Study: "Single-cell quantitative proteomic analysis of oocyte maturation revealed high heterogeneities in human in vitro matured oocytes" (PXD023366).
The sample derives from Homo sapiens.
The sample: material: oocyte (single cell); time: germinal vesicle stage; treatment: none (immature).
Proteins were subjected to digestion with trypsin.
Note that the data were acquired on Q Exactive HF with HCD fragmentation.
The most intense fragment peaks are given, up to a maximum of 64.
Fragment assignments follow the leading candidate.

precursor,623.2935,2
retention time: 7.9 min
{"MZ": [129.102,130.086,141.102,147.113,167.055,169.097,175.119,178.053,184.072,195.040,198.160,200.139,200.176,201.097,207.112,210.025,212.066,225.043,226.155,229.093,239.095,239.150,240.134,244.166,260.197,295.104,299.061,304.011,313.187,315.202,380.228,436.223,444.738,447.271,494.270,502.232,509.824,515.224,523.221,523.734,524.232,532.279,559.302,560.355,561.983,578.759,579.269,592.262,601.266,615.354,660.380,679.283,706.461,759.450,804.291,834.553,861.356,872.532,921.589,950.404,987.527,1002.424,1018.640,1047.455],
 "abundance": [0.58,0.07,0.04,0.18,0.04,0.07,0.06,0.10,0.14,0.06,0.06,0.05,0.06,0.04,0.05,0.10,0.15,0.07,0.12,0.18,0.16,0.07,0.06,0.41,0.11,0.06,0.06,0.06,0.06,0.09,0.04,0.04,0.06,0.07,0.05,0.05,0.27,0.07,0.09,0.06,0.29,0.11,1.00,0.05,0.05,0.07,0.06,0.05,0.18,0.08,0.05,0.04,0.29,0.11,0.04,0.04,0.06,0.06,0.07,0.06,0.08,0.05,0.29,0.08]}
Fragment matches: 147.113 y1+ +K, 244.166 y2+ +P, 315.202 y3+ +A, 313.187 y7++, 200.139 b2+ +AK, 1002.424 b11+, 129.102 y1-H2O+, 130.086 y1-NH3+, 226.155 y2-H2O+
Putative peptide: AKPAEAPAAAAPK + an iron(III) ion in place of three protons (+52.911 Da) (site open), 0.40
Precursor neutral mass: 1244.572 Da